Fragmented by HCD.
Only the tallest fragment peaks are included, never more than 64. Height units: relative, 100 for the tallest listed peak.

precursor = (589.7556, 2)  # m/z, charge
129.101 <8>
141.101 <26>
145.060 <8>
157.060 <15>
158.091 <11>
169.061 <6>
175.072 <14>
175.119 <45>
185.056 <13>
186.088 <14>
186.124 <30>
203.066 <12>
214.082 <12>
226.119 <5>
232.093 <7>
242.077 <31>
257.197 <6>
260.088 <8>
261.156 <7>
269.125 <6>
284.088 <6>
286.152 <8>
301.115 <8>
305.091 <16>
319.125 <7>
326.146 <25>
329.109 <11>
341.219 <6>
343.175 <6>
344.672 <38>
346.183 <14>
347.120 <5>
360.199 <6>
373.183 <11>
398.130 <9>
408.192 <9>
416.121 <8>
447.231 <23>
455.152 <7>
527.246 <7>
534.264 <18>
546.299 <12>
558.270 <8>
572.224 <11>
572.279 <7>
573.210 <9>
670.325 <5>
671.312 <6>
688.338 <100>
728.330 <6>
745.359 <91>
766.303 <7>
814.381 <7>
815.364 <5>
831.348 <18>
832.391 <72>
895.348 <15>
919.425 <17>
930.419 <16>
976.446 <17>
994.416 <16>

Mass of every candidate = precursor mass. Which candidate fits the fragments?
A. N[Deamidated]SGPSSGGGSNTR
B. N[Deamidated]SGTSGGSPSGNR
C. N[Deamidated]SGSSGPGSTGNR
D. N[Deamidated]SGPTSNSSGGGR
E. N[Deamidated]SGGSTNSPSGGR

C, namely N[Deamidated]SGSSGPGSTGNR. Count of matched b and y ions: 6 for A, 6 for B, 14 for C, 6 for D and 5 for E.

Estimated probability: 0.99
Labelled peaks:
y1: 175.119
y3: 346.183
y4: 447.231
y5: 534.264
y7: 688.338
y7²⁺: 344.672
y8: 745.359
y8²⁺: 373.183
y9: 832.391
y10: 919.425
y11: 976.446
b2: 203.066
b3: 260.088
b4: 347.120
y1-NH3: 158.091
y7-H2O: 670.325
y7-NH3: 671.312
y8-NH3: 728.330
y9-H2O: 814.381
y9-NH3: 815.364
b2-H2O: 185.056
b3-H2O: 242.077
b4-H2O: 329.109
a2: 175.072
a3: 232.093
a4: 319.125
int(SG): 145.060